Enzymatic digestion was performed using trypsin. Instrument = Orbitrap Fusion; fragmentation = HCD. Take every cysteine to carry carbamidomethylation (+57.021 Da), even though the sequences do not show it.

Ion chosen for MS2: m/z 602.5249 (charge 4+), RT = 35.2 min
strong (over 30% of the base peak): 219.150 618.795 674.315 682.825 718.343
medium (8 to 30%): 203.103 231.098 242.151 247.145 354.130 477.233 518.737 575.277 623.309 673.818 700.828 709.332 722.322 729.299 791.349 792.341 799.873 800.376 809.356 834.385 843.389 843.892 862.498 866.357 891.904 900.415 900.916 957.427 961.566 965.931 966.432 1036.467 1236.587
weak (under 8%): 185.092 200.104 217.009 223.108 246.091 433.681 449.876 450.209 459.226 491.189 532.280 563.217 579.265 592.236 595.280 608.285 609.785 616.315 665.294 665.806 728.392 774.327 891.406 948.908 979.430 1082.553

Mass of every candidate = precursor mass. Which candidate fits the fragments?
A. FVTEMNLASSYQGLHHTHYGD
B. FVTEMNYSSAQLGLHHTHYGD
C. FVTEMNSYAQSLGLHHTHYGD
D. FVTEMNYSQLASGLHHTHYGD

FVTEMNSYAQSLGLHHTHYGD, option C. b and y ions matched in the spectrum: 16 for A, 19 for B, 23 for C and 17 for D.

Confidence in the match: confident
Interpreted peaks:
int. AQ: 200.104
int. TE-28: 203.103
a(2): 219.150
int. TE: 231.098
int. MN: 246.091
b(2): 247.145
y(3): 354.130
y(7)(2+): 433.681
b(4)-18: 459.226
b(4): 477.233
y(4): 491.189
y(9)(2+): 518.737
y(10)(2+): 575.277
y(5): 592.236
b(5): 608.285
y(11)-18(2+): 609.785
y(11)(2+): 618.795
y(12)-18(2+): 673.818
y(12)-17(2+): 674.315
y(12)(2+): 682.825
y(13)-18(2+): 709.332
y(13)(2+): 718.343
b(6): 722.322
y(6): 729.299
b(7)-18: 791.349
y(14)(2+): 799.873
y(14)(2+) M+1: 800.376
b(7): 809.356
y(15)-18(2+): 834.385
y(15)(2+): 843.389
y(15)(2+) M+1: 843.892
y(7): 866.357
y(16)-18(2+): 891.406
y(16)-17(2+): 891.904
y(16)(2+): 900.415
y(16)(2+) M+1: 900.916
y(17)-17(2+): 957.427
y(17)(2+): 965.931
y(17)(2+) M+1: 966.432
y(8): 979.430
y(9): 1036.467
y(11): 1236.587